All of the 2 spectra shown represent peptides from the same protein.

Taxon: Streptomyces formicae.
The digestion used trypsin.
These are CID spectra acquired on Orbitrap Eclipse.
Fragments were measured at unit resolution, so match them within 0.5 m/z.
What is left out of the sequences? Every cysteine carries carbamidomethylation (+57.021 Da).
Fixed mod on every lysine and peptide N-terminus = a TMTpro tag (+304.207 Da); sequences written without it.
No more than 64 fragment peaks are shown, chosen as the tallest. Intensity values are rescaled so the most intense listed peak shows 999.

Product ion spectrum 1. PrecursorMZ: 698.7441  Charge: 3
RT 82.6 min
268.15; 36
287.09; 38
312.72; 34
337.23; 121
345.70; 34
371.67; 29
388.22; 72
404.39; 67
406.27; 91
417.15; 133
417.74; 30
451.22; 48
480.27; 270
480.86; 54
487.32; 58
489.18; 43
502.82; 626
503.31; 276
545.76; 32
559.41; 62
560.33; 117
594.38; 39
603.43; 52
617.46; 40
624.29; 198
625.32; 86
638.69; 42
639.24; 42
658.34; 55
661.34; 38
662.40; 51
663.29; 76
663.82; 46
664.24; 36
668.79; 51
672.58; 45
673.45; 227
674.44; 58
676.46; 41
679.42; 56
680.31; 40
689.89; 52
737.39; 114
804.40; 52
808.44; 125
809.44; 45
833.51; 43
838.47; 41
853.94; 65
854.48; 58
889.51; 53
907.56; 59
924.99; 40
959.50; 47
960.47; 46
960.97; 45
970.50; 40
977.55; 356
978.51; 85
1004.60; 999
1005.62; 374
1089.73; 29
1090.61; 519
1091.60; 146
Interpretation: VVGLCSGLPVALHVAAAR
Confidence: 0.99
Fragment assignments:
  312.72 y6 2+
  337.23 b4 2+
  388.22 y4
  404.39 b1
  417.15 b5 2+
  487.32 y5
  502.82 y10 2+
  503.31 b2
  559.41 y11 2+
  560.33 b3
  594.38 b9 2+
  624.29 y6
  625.32 y6 isotope
  673.45 b4
  674.44 b4 isotope
  679.42 b11 2+
  737.39 y7
  808.44 y8
  809.44 y8 isotope
  833.51 b5
  907.56 y9
  924.99 b16 2+
  959.50 b7-H2O
  977.55 b7
  978.51 b7 isotope
  1004.60 y10
  1005.62 y10 isotope
  1090.61 b8
  1091.60 b8 isotope

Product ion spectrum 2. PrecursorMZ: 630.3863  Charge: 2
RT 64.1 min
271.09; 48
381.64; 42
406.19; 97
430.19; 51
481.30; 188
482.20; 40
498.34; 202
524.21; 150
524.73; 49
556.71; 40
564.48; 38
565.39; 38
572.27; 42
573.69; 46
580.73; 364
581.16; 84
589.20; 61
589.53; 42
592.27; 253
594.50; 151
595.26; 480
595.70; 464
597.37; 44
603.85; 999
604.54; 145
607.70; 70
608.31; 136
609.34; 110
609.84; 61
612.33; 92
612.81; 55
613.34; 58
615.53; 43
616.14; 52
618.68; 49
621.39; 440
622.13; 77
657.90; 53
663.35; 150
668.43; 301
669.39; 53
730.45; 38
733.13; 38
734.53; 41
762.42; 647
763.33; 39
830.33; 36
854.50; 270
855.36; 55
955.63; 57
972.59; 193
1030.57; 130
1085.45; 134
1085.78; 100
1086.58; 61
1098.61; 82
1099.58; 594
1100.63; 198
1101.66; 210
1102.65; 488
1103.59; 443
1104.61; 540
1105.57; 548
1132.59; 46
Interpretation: TGEAVPILR
Confidence: 0.99
Fragment assignments:
  271.09 y2-NH3
  406.19 b1
  481.30 y4-NH3
  482.20 y4-NH3 isotope
  498.34 y4
  592.27 b3
  597.37 y5
  621.39 parent-H2O 2+
  663.35 b4
  668.43 y6
  669.39 y6 isotope
  762.42 b5
  763.33 b5 isotope
  854.50 y8
  855.36 y8 isotope
  972.59 b7
  1085.78 b8

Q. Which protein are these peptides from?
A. Transcriptional regulator, SARP family (KY5_2827, A0A291Q8N1).

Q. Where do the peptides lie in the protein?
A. VVGLCSGLPVALHVAAAR (337-354), TGEAVPILR (734-742).

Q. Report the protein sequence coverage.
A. Coverage = 27/811 residues = 3%.